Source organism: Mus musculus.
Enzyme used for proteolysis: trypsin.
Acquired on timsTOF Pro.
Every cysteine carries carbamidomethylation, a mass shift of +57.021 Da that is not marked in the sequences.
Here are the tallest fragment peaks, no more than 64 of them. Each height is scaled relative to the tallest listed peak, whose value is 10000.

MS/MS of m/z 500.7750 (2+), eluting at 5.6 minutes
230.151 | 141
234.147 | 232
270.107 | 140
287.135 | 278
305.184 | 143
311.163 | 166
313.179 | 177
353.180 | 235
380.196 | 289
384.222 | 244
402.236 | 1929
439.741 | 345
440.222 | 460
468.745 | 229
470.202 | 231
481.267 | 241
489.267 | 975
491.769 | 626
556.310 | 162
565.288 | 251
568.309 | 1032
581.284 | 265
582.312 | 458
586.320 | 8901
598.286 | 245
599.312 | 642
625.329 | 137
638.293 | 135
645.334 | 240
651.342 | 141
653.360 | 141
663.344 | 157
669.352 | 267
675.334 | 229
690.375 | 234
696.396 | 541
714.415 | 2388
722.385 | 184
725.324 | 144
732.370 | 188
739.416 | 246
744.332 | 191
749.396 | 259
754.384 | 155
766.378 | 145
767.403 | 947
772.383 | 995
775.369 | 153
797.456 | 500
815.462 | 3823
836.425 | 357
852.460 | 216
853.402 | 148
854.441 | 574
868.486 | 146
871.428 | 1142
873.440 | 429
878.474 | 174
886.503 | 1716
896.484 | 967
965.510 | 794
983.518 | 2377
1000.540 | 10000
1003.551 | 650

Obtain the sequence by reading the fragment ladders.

The 2+ precursor ion, m/z 500.7750, has neutral mass 999.535 Da.

y series (read from the C-terminus; start 19.018, water plus a proton):
y2 234.147: +215.129 = a mass that would fit K + S
y3 305.184: +71.037 = A
y4 402.236: +97.052 = P
y5 489.267: +87.031 = S
y6 586.320: +97.053 = P
y7 714.415: +128.095 = K
y8 815.462: +101.047 = T
y9 886.503: +71.041 = A
From the last y ion up to MH+: 114.04 = N

b series, N-terminal residue first, counted from a proton (1.007):
b 287.135: +286.128 = a gap, not read here
b 599.312: +312.177 = a gap, not read here
b 767.403: +168.091 = a mass that would fit A + P
b 854.441: +87.038 = S
From the final b ion to the full peptide (MH+, water subtracted): 128.09 = K

The matched peptide is NATKPSPASK, calculated mass 999.535 Da.

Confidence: 0.99
Peaks accounted for:
234.147 → y_2
305.184 → y_3
402.236 → y_4
489.267 → y_5
586.320 → y_6
714.415 → y_7
815.462 → y_8
886.503 → y_9
287.135 → b_3
599.312 → b_6
767.403 → b_8
854.441 → b_9
384.222 → y_4-18
568.309 → y_6-18
696.396 → y_7-18
797.456 → y_8-18
868.486 → y_9-18
270.107 → b_3-17
749.396 → b_8-18
836.425 → b_9-18
491.769 → p-18^2
1000.540 → p
230.151 → internal TK
353.180 → internal PSPA